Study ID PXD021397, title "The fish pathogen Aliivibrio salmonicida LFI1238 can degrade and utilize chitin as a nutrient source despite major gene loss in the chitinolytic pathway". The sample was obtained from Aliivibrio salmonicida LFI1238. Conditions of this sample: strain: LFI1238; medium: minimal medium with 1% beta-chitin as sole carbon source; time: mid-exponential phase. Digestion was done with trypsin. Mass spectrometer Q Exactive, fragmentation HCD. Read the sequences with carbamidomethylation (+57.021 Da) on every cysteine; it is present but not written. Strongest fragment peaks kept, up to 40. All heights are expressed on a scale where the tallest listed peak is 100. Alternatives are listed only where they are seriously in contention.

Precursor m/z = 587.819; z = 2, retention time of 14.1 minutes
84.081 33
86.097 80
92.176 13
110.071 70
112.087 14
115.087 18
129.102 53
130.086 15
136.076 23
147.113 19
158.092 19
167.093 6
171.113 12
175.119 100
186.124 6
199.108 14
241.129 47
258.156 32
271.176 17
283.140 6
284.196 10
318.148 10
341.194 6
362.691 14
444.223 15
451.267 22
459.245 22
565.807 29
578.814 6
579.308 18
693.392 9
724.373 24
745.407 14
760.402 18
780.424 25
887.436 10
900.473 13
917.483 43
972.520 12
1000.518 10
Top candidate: TRHSIEYLR
Match probability: 0.99
PTMs: none
Elemental formula: C51H83N17O15
Calculated mass: 1173.6255 Da
Explained intensity: 68%
Protein: Asparagine--tRNA ligase (asnS, B6EKD0)
Protein's organism: Aliivibrio salmonicida
Neutral mass: 1173.623 Da
Assignments: 86.097: imm. L/I | 110.071: imm. H | 112.087: imm. R-NH3 | 136.076: imm. Y | 158.092: y1-NH3 | 175.119: y1 | 241.129: b2-NH3 | 258.156: b2 | 271.176: y2-NH3 | 362.691: b6^2 | 444.223: b7^2 | 451.267: y3 | 459.245: y7^2 | 578.814: parent-H2O^2 | 579.308: parent-NH3^2 | 693.392: y5 | 724.373: b6 | 780.424: y6 | 887.436: b7 | 917.483: y7 | 972.520: a8 | 1000.518: b8